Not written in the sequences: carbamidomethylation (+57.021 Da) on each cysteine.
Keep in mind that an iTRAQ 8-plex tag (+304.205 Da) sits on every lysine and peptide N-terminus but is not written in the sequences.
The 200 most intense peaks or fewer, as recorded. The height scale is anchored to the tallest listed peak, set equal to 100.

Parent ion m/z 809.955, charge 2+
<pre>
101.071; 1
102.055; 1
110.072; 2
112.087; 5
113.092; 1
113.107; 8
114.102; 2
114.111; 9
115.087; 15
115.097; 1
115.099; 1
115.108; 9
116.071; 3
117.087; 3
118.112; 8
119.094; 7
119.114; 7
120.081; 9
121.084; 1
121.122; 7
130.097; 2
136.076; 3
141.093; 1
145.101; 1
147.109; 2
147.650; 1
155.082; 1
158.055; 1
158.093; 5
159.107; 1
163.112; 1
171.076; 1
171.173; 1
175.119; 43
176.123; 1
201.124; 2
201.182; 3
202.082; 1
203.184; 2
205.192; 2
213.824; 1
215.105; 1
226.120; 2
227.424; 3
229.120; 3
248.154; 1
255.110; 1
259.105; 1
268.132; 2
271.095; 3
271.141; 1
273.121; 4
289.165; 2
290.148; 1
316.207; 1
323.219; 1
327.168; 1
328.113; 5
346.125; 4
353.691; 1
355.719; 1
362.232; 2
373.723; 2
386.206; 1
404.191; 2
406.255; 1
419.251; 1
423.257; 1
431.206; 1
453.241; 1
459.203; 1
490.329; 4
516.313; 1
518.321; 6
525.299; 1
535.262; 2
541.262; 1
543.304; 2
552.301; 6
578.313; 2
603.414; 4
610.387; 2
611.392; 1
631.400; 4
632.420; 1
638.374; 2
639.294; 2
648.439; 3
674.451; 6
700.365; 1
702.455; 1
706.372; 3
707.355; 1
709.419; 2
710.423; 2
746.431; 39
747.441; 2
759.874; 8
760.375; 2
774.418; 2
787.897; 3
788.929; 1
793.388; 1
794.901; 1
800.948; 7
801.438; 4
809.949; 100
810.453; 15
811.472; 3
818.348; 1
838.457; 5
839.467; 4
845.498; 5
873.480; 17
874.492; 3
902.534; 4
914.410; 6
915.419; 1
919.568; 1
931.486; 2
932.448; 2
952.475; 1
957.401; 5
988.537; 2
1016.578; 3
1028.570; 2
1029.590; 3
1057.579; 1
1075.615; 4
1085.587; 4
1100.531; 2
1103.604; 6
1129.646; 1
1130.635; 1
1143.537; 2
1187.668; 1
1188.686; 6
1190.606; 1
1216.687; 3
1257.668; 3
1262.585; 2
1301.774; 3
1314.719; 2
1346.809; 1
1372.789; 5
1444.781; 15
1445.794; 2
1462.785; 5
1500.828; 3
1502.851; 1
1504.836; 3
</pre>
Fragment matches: -
Plausible peptides: unknown
Observed mass: 1617.895 Da

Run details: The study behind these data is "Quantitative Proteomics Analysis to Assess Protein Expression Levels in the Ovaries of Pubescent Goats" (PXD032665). The sample was taken from Capra hircus. Experimental condition: strain: Anhui white goat; material: ovary; itraq mix: prepubertal and pubertal ovaries. Protein digestion was performed with trypsin. Which instrument? Q Exactive HF.